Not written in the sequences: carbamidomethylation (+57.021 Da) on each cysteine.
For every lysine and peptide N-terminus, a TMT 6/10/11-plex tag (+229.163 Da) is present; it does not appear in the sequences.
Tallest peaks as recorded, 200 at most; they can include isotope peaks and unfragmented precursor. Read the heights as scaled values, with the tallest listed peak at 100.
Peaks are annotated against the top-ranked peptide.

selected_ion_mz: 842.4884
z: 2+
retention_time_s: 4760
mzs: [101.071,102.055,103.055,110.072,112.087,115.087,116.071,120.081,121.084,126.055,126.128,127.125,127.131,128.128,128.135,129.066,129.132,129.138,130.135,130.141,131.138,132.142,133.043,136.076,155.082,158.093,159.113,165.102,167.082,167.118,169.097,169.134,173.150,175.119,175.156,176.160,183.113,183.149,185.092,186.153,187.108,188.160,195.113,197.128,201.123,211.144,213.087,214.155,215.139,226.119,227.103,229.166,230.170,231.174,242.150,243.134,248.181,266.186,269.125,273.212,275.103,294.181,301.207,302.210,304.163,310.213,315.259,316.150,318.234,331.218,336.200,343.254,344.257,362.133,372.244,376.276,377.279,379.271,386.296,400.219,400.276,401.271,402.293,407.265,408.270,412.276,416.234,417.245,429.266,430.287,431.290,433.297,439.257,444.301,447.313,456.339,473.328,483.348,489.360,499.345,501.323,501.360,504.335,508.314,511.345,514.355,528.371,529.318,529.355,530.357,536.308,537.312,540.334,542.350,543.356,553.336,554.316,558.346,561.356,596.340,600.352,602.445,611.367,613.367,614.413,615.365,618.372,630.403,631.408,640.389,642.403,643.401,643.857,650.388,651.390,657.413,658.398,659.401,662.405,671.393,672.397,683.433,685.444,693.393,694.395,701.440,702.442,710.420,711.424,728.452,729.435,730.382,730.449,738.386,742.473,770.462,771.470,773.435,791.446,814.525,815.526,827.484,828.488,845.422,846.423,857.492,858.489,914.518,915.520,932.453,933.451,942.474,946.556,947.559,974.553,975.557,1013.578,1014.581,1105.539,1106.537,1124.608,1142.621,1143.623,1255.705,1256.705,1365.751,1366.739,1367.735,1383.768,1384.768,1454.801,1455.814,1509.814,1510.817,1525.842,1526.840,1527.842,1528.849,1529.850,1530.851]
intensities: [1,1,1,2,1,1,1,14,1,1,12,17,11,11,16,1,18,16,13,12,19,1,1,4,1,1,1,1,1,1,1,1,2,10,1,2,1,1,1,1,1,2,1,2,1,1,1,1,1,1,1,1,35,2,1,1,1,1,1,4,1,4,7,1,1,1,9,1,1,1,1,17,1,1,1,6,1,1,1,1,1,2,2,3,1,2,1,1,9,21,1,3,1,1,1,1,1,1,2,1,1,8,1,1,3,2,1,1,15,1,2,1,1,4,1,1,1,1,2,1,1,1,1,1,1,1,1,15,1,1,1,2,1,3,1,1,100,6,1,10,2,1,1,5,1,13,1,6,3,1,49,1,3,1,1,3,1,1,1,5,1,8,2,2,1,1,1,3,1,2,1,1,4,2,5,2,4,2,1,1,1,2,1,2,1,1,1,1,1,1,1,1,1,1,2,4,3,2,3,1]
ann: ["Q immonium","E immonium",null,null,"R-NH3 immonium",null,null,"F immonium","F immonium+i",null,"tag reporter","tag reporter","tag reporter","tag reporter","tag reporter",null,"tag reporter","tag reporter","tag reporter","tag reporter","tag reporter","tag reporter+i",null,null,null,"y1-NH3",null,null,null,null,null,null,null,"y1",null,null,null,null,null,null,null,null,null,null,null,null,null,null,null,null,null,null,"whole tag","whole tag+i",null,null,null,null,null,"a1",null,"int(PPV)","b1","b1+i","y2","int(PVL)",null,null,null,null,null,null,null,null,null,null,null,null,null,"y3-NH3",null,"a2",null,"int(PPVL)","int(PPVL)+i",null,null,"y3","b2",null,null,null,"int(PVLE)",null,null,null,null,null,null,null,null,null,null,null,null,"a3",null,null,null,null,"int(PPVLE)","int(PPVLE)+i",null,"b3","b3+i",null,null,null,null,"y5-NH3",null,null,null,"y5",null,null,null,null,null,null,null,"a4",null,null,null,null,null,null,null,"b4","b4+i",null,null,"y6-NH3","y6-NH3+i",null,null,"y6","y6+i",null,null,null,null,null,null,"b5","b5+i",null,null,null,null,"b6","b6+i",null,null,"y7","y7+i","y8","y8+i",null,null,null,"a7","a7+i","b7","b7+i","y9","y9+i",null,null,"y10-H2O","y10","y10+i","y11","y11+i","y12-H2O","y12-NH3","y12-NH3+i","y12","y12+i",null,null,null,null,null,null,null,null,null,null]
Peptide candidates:
  AQLEVGFPPVLER, probability 99%
Elemental formula: C75[13C]4H127N18[15N]O21; Precursor error: +3.8 ppm; Explained intensity: 46%; Cleavages seen: 11 of 12; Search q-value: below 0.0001; Residues whose order the peaks leave open: P9-V10

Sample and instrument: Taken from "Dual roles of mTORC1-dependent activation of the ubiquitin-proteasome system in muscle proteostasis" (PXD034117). Derived from Mus musculus. Sample details: material: skeletal muscle. Proteolysis was carried out with trypsin. Recorded on Q Exactive HF.